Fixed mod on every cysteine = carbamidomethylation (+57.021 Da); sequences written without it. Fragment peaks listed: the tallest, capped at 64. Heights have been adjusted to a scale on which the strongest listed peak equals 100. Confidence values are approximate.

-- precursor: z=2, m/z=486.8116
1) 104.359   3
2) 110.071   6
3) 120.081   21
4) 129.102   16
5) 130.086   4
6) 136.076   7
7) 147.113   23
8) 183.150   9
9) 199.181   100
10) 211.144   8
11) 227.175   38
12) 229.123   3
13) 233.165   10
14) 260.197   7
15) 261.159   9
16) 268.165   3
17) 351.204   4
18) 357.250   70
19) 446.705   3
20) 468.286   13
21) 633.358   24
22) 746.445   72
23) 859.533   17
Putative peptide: LLLFEPLK (very high)
PTMs: none; Monoisotopic mass: 971.6056 Da; Precursor mass error: +3.2 ppm; Matched intensity: 94%; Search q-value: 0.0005; Measured neutral mass: 971.609 Da; Order not shown by the fragments: F4-E5
Labelled peaks: 147.11 y1+ | 260.20 y2+ | 357.25 y3+ | 633.36 y5+ | 746.45 y6+ | 859.53 y7+ | 227.18 b2+ | 129.10 y1-H2O+ | 130.09 y1-NH3+ | 468.29 y4-H2O+ | 199.18 a2+ | 183.15 int PL-CO | 211.14 int PL | 233.17 int LF-CO | 261.16 int LF | 120.08 Imm-F

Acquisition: Sample details: organism: Plasmodium falciparum; strain: NF54; extract: streptavidin pull-down of biotinylated proteins; method: nanoLC-MS/MS Orbitrap Exploris 480 DDA positive mode. Cleaved with trypsin. Method used for fragmentation: HCD.